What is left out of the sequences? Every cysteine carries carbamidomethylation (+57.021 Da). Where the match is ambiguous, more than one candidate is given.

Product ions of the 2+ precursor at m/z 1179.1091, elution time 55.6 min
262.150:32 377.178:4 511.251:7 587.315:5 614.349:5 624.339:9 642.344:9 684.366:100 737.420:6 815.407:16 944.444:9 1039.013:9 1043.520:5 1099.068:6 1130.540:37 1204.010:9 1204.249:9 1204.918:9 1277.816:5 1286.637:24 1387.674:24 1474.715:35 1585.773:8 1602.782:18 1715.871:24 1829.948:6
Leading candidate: GTGIAEILQSTGVSVEMPPLDSR (99%)
Chemical formula: C100H169N27O36S
Calculated monoisotopic mass: 2356.1944 Da
Error: +3.9 ppm
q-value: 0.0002
Fragment ions: {"y2": 262.150, "y3": 377.178, "b6-H2O": 511.251, "y5": 587.315, "a7": 614.349, "b7-H2O": 624.339, "b7": 642.344, "y6": 684.366, "b8-H2O": 737.420, "y7": 815.407, "y8": 944.444, "y9": 1043.520, "y10": 1130.540, "y12": 1286.637, "y13": 1387.674, "y14": 1474.715, "y15": 1602.782, "y16": 1715.871}

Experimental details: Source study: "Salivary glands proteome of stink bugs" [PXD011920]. Experimental condition: material: salivary glands (mature females); extract: soluble protein, trypsin digest. Proteins were cut into peptides with trypsin. Run on Q Exactive Plus.